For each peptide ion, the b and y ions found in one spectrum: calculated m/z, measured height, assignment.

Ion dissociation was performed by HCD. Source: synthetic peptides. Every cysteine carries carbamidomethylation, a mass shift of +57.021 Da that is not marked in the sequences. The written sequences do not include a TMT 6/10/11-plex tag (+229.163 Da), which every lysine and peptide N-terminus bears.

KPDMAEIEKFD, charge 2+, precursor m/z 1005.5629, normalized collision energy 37
{565.82, 0.04} (b6++)
{587.43, 1.00} (b1)
{638.37, 0.23} (y3)
{684.48, 0.01} (b2)
{686.88, 0.02} (b8++)
{767.41, 0.14} (y4)
{799.51, 0.34} (b3)
{865.51, 0.14} (b9++)
{880.50, 0.10} (y5)
{930.55, 0.04} (b4)
{939.04, 0.07} (b10++)
{1001.59, 0.04} (b5)
{1009.54, 0.03} (y6)
{1080.58, 0.04} (y7)
{1130.63, 0.14} (b6)
{1211.62, 0.16} (y8)
{1243.71, 0.05} (b7)
{1326.64, 0.02} (y9)
{1372.75, 0.06} (b8)
{1423.70, 0.23} (y10)

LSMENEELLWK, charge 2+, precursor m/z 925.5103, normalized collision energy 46
{343.25, 0.94} (b1)
{376.28, 0.70} (y1)
{430.29, 1.00} (b2)
{561.33, 0.38} (b3)
{562.36, 0.53} (y2)
{675.44, 0.17} (y3)
{690.37, 0.52} (b4)
{788.52, 0.06} (y4)
{804.41, 0.46} (b5)
{917.57, 0.02} (y5)
{933.45, 0.52} (b6)
{1062.50, 0.49} (b7)
{1175.58, 0.10} (b8)
{1288.67, 0.01} (b9)
{1289.69, 0.02} (y8)

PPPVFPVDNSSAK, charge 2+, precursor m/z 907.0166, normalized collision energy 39
{327.22, 0.34} (b1)
{376.28, 0.96} (y1)
{424.28, 0.16} (b2)
{447.31, 0.38} (y2)
{523.79, 0.05} (y8++)
{534.34, 0.31} (y3)
{597.32, 0.04} (y9++)
{620.40, 0.55} (b4)
{621.38, 0.34} (y4)
{735.42, 0.84} (y5)
{743.91, 0.13} (y12++)
{767.47, 0.45} (b5)
{850.45, 0.33} (y6)
{949.52, 0.07} (y7)
{963.59, 0.05} (b7)
{1046.57, 1.00} (y8)
{1078.61, 0.13} (b8)
{1192.66, 0.03} (b9)
{1193.64, 0.32} (y9)
{1292.70, 0.03} (y10)
{1389.76, 0.16} (y11)
{1486.81, 0.29} (y12)

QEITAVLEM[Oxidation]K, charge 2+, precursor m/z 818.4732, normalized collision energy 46
{358.23, 0.61} (b1)
{376.28, 0.22} (y1)
{487.27, 1.00} (b2)
{600.36, 0.35} (b3)
{701.40, 0.46} (b4)
{772.44, 0.41} (b5)
{871.51, 0.23} (b6)
{984.59, 0.05} (b7)
{1113.64, 0.02} (b8)

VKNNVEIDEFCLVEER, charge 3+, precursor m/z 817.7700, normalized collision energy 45
{175.12, 0.97} (y1)
{304.16, 0.64} (y2)
{329.24, 0.35} (b1)
{343.75, 0.15} (b2++)
{400.77, 0.25} (b3++)
{433.20, 0.14} (y3)
{457.79, 1.00} (b4++)
{507.33, 0.28} (b5++)
{532.27, 0.11} (y4)
{571.85, 0.71} (b6++)
{628.39, 0.12} (b7++)
{645.36, 0.13} (y5)
{685.91, 0.74} (b8++)
{750.43, 0.26} (b9++)
{800.54, 0.07} (b3)
{805.39, 0.13} (y6)
{914.58, 0.16} (b4)
{952.46, 0.20} (y7)
{1013.65, 0.04} (b5)
{1081.50, 0.34} (y8)
{1142.69, 0.07} (b6)
{1196.53, 0.15} (y9)
{1309.61, 0.07} (y10)
{1370.80, 0.05} (b8)
{1438.65, 0.07} (y11)

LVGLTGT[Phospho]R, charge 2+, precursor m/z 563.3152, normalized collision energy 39
{175.12, 0.41} (y1)
{343.25, 1.00} (b1)
{442.32, 0.38} (b2)
{499.34, 0.57} (b3)
{612.43, 0.53} (b4)
{713.48, 0.26} (b5)
{770.50, 0.12} (b6)

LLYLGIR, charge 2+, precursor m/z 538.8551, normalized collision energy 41
{175.12, 1.00} (y1)
{288.20, 0.04} (y2)
{343.25, 0.39} (b1)
{345.22, 0.10} (y3)
{456.34, 0.51} (b2)
{458.31, 0.10} (y4)
{619.40, 0.58} (b3)
{621.37, 0.15} (y5)
{732.49, 0.22} (b4)
{734.46, 0.30} (y6)
{789.51, 0.57} (b5)

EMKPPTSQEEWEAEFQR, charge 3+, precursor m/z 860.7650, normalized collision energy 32
{175.12, 0.50} (y1)
{303.18, 0.08} (y2)
{359.21, 0.41} (b1)
{424.26, 0.89} (b3++)
{450.25, 0.45} (y3)
{472.79, 0.22} (b4++)
{490.25, 0.24} (b2)
{521.31, 0.02} (b5++)
{571.84, 0.43} (b6++)
{579.29, 0.10} (y4)
{615.35, 0.28} (b7++)
{650.33, 0.54} (y5)
{679.38, 0.39} (b8++)
{743.90, 0.58} (b9++)
{779.37, 0.28} (y6)
{808.42, 1.00} (b10++)
{818.87, 0.03} (y13++)
{847.51, 0.36} (b3)
{867.39, 0.40} (y14++)
{901.46, 0.34} (b11++)
{944.56, 0.02} (b4)
{965.45, 0.42} (y7)
{965.98, 0.59} (b12++)
{1001.50, 0.27} (b13++)
{1046.02, 0.14} (y15++)
{1066.02, 0.38} (b14++)
{1094.49, 0.28} (y8)
{1111.54, 0.13} (y16++)
{1139.56, 0.07} (b15++)
{1142.66, 0.02} (b6)
{1203.59, 0.22} (b16++)
{1223.53, 0.21} (y9)
{1351.59, 0.09} (y10)
{1438.62, 0.19} (y11)
{1539.67, 0.05} (y12)
{1636.72, 0.10} (y13)
{1733.78, 0.31} (y14)